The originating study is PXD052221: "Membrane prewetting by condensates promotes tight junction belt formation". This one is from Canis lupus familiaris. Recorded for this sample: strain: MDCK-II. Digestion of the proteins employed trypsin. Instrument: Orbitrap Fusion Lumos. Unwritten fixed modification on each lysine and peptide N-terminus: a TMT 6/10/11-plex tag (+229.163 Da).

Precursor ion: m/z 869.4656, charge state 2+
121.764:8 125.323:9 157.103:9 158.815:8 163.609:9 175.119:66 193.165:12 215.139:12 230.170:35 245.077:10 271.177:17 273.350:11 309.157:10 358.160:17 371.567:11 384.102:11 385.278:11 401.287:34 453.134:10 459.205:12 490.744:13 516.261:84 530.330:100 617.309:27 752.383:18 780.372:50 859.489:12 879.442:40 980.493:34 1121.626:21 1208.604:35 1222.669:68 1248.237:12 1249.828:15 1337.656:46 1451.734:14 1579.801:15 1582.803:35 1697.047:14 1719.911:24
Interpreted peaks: 175.119 -> y1, 401.287 -> y3, 530.330 -> y4, 859.489 -> y7, 1121.626 -> y9, 1222.669 -> y10, 1451.734 -> y12, 516.261 -> b3, 617.309 -> b4, 780.372 -> b5, 879.442 -> b6, 980.493 -> b7, 1208.604 -> b9, 1337.656 -> b10, 271.177 -> y2-NH3, 752.383 -> a5, 215.139 -> int TL, 245.077 -> int DE, 358.160 -> int LDE, 459.205 -> int TLDE, 230.170 -> whole tag
Rank 1: GNDTYVTLDEILR
Match probability: 99%
Mods: only the fixed ones; Formula: C73[13C]4H125N18[15N]O26; Monoisotopic mass: 1736.9148 Da; Mass error: +1.1 ppm; Protein: Double-strand break repair protein (MRE11, A0A8C0NN48); Neutral mass: 1736.917 Da